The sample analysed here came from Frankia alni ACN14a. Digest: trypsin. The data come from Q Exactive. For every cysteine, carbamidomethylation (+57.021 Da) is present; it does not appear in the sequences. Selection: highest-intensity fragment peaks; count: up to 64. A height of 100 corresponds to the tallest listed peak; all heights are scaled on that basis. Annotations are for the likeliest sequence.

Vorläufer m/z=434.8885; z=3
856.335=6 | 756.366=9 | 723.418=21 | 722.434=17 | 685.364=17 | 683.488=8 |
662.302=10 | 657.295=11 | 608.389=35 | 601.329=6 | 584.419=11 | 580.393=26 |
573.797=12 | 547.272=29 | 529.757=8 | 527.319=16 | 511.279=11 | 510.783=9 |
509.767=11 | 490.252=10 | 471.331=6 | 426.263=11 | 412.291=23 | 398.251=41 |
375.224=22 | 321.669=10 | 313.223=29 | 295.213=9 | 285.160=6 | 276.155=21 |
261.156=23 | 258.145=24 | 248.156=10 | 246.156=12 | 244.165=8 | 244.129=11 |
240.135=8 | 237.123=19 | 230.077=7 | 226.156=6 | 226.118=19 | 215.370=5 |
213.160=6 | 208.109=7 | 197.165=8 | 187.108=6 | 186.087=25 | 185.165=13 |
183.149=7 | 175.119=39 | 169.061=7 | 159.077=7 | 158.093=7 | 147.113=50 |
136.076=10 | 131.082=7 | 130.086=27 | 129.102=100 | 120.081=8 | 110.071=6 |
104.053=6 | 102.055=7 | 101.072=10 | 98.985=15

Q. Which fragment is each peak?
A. [(129.102, "y1-H2O"), (147.113, "y1"), (547.272, "y5"), (313.223, "b3"), (130.086, "y1-NH3"), (258.145, "y2-H2O"), (412.291, "b4"), (375.224, "y3"), (276.155, "y2"), (527.319, "b5"), (490.252, "y4"), (662.302, "y6"), (295.213, "b3-H2O"), (102.055, "imm. E")]

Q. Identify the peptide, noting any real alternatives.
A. KALVDNDGDVEK [99%]